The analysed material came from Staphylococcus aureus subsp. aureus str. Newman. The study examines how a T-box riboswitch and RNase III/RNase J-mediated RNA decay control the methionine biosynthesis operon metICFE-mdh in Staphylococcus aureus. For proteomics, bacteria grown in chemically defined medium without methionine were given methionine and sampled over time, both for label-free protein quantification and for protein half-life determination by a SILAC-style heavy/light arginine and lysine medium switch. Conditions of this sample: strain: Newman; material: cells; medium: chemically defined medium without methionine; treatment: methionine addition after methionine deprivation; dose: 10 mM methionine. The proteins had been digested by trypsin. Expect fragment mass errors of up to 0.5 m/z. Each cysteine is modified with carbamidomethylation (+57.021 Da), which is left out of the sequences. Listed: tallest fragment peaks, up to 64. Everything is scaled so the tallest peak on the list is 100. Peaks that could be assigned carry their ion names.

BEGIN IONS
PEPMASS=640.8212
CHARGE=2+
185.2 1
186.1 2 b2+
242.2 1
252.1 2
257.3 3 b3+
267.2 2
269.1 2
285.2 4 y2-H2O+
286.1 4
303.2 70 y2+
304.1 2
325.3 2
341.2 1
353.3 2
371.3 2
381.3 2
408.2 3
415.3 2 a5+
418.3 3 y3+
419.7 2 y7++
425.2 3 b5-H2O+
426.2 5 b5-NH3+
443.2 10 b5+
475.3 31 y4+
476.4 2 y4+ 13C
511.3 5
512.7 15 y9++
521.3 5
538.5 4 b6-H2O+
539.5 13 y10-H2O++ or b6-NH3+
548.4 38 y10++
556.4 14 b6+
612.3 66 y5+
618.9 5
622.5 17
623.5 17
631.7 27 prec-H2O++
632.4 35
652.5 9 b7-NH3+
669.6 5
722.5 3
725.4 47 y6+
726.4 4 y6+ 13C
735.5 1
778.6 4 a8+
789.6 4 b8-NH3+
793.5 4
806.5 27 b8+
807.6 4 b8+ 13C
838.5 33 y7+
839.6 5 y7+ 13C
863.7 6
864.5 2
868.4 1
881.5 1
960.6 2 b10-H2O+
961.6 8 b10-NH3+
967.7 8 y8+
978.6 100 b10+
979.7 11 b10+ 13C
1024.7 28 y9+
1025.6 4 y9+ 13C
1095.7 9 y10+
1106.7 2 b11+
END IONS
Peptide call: NAAGEIIHGDQR
Est. probability: 0.99
Other candidates: -
Elemental formula: C52H85N19O19; Calculated monoisotopic mass: 1279.6269 Da; Intensity explained: 82%; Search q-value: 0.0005; Taxon: Staphylococcus aureus; Neutral mass: 1279.628 Da